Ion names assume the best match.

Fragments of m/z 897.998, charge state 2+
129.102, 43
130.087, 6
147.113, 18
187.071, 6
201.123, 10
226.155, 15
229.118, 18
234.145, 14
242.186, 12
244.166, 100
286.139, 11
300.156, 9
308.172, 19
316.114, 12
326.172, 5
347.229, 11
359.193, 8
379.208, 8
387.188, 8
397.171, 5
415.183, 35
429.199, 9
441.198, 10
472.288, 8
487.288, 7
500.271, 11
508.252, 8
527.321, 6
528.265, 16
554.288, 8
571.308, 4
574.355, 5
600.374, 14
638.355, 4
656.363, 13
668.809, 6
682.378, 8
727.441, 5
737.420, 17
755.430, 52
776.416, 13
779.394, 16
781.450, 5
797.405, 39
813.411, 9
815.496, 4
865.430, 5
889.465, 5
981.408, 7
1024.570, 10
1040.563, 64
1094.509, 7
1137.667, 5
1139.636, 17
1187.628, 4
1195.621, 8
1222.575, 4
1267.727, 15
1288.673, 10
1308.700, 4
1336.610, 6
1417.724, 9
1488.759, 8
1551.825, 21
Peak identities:
y2	244.166
y9	1040.563
b7	755.430
y1-H2O	129.102
b4	415.183
b14	1551.825
b2	229.118
y1	147.113
y10	1139.636
b7-H2O	737.420
b5	528.265
y11	1267.727
y2-H2O	226.155
y5	600.374
b14^2	776.416
b6	656.363
int IK	242.186
int EGE	316.114
a5	500.271
b3	286.139
a2	201.123
int PEVD	441.198
int EGEI	429.199
int GEI	300.156
y3	359.193
a4	387.188
b11	1195.621
int PEVDIK	682.378
y4	487.288
int EG	187.071
y1-NH3	130.087
b4-H2O	397.171
int VPE	326.172
b6-H2O	638.355
b12	1308.700
Best match: VEGEIKVPEVDIKDPK
Estimated confidence: near certain, 99%
Mods: none | Chemical formula: C80H135N19O27 | From protein: AHNAK nucleoprotein (Ahnak, E9Q616) | Protein's organism: Mus musculus
Probably mixed in: LGHAETDEQLQNIISK (2+), giving y2 234.145, b3 308.172, y3 347.229, b4 379.208, b5 508.252, y5 574.355, y7 815.496, b10 1094.509, y10 1187.628, b11 1222.575, y11 1288.673, b12 1336.610, y12 1417.724, y13 1488.759

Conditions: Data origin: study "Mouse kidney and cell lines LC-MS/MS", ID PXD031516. The sample was obtained from Mus musculus. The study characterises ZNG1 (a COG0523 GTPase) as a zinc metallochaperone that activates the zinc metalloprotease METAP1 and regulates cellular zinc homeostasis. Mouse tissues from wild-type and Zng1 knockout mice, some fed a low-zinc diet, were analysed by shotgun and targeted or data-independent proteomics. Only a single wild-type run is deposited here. Sample details: genotype: wild type. Proteins were cut into peptides with trypsin. Method used for fragmentation: HCD.